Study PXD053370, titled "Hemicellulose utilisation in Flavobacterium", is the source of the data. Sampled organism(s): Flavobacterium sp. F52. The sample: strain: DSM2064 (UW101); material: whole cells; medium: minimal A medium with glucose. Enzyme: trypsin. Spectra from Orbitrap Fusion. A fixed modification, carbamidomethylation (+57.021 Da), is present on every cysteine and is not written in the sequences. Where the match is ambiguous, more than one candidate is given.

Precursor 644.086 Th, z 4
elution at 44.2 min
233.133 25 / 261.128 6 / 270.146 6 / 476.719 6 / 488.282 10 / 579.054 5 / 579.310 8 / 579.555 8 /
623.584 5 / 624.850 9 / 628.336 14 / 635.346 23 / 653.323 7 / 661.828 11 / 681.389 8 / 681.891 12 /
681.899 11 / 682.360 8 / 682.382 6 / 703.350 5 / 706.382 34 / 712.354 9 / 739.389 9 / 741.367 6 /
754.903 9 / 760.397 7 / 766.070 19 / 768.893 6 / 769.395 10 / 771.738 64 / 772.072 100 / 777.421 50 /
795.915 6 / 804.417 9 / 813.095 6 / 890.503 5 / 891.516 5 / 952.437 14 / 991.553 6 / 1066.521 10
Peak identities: 772.072 y21^3+ 13C | 771.738 y21^3+ | 777.421 y7 | 706.382 y6 | 233.133 a2 | 635.346 y5 | 681.891 y12^2+ 13C | 488.282 y4 | 624.850 y11^2+ | 739.389 y20^3+ | 681.389 y12^2+ | 579.310 y21^4+ 13C | 760.397 y7-17 | 261.128 b2 | 991.553 y9 | 890.503 y8 | 579.054 y21^4+
Suggested sequence: M[+15.9949]IPTASHTLEDIKETLAAFEAIR
Confidence in the match: very likely, 90%
Molecular formula: C113H185N29O37S; Intensity explained: 66%; Cleavages seen: 10 of 22; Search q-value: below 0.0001; Measured neutral mass: 2572.315 Da